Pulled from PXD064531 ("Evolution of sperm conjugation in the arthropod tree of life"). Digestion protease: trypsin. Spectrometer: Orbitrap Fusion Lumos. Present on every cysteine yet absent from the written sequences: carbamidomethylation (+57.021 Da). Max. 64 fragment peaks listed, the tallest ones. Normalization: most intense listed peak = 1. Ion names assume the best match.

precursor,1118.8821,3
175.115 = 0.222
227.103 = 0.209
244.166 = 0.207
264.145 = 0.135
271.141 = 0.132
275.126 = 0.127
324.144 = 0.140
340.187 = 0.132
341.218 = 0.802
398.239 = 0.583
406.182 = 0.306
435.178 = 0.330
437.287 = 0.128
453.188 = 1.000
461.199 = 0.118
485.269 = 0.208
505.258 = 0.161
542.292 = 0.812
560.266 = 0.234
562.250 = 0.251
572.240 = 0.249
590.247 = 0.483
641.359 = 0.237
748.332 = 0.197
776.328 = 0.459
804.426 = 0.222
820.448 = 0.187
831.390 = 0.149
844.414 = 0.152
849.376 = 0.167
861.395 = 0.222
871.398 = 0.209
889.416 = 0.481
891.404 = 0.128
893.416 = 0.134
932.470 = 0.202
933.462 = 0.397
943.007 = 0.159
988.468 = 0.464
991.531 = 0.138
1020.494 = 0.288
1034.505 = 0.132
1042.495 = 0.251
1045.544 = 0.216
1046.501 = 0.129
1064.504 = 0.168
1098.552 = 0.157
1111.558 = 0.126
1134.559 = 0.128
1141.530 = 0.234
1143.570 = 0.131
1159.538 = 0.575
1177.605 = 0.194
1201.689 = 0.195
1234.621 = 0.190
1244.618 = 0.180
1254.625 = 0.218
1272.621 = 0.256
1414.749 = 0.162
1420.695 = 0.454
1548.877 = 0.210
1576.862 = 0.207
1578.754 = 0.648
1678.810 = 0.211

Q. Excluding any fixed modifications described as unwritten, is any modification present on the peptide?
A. Modifications to report: none.

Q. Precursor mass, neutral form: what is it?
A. That works out to 3353.624 Da: (m/z − 1.00728) × 3.

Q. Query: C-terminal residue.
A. Lysine (K)

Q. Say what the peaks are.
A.
y2	244.166
y3	341.218
y4	398.239
y5	485.269
y6	542.292
y7	641.359
y8	804.426
y9	933.462
y10	1020.494
y12	1234.621
y14	1420.695
y16	1578.754
y22(2+)	1098.552
b3	453.188
b4	590.247
b5	776.328
b6	889.416
b7	988.468
b9	1159.538
b10	1272.621
b16(2+)	932.470
b3-H2O	435.178
b4-H2O	572.240
b6-H2O	871.398
b9-H2O	1141.530
b10-H2O	1254.625
a4	562.250
a5	748.332
VGN internal	271.141
HH internal	275.126
WH internal	324.144
PGHN internal	406.182

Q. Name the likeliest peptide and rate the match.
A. EWHHWLVGNIPGHNVSAGETLSEYVGSGPPK
Confidence: secure
Lower-ranked matches: none close

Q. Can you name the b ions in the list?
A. b3, b4, b5, b6, b7, b9, b10 and b16.

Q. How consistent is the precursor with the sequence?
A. That is an error of +0.8 ppm, since the calculated m/z is 1118.8812.

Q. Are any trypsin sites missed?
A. No site was missed.